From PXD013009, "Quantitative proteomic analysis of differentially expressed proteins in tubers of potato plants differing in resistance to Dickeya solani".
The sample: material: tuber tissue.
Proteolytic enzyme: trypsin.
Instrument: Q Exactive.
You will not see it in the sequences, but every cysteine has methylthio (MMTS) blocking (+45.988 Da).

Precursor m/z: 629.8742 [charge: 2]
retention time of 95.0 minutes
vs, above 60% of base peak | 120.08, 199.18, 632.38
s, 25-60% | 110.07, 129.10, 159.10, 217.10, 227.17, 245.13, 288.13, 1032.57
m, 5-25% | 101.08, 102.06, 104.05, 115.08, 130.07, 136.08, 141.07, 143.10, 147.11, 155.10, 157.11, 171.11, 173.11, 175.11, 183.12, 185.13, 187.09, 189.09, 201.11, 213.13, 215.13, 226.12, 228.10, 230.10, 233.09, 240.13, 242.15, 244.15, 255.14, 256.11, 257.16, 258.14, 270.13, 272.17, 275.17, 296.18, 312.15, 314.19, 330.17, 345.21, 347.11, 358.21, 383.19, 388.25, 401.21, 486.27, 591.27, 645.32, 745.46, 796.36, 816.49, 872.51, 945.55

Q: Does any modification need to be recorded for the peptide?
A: The answer is no.

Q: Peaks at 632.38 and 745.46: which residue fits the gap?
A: Between the peaks lies a gap of 113.08, matching leucine or isoleucine (L/I), for which the residue mass is 113.08.

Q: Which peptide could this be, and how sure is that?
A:
1. ILSEALPFIQK 0.99

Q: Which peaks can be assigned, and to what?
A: 102.06: imm(E); 120.08: imm(F); 257.16: y2-H2O+; 275.17: y2+; 358.21: internal-LPF; 388.25: y3+; 486.27: internal-PFIQ; 632.38: y5+; 745.46: y6+; 816.49: y7+; 945.55: y8+; 1032.57: y9+